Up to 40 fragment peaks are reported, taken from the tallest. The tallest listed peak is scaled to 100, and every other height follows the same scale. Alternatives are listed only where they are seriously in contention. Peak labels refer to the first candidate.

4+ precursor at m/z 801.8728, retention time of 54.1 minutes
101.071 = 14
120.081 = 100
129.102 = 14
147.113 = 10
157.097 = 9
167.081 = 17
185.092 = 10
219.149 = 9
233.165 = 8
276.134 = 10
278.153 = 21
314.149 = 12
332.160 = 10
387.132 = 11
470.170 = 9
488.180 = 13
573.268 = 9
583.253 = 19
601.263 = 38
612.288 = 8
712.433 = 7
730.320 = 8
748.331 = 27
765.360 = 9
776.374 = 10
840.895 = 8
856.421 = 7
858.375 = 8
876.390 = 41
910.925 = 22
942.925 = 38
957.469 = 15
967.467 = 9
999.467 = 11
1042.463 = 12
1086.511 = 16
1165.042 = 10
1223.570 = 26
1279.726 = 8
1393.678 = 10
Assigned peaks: 147.113 y1 +K, 278.153 y2 +M, 856.421 y7, 957.469 y8 +T, 1086.511 y9 +E, 1223.570 y10 +H, 612.288 y10^2+, 1393.678 y12 +GI, 776.374 y14^2+ +SA, 840.895 y15^2+ +E, 942.925 y17^2+ +GM[Oxidation], 999.467 y18^2+ +I, 1165.042 y21^2+ +PSF, 387.132 b3 +C[Carbamidomethyl]PE, 488.180 b4 +T, 601.263 b5 +L, 748.331 b6 +F, 876.390 b7 +Q, 129.102 y1-H2O, 910.925 y17-CH4SO^2+, 967.467 y18-CH4SO^2+, 470.170 b4-H2O, 583.253 b5-H2O, 730.320 b6-H2O, 858.375 b7-H2O, 1042.463 b9-H2O, 573.268 a5, 157.097 internal PS-CO, 167.081 internal PS-H2O, 185.092 internal PS, 276.134 internal FQ, 314.149 internal PSF-H2O, 332.160 internal PSF, 101.071 imm. Q, 120.081 imm. F
Peptide: C[Carbamidomethyl]PETLFQPSFIGM[Oxidation]ESAGIHETTYNSIMK (confidence 99%)
Modified residues: carbamidomethylation on C1 and oxidation on M13; Mass error: +0.2 ppm; Explained intensity: 94%; Bond coverage: 16 of 27; Neutral mass: 3203.462 Da

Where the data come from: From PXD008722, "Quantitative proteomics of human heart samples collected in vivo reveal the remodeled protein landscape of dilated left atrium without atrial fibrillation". The sample was obtained from Homo sapiens. The proteins were cleaved with trypsin. MS instrument: Q Exactive | fragmentation: HCD.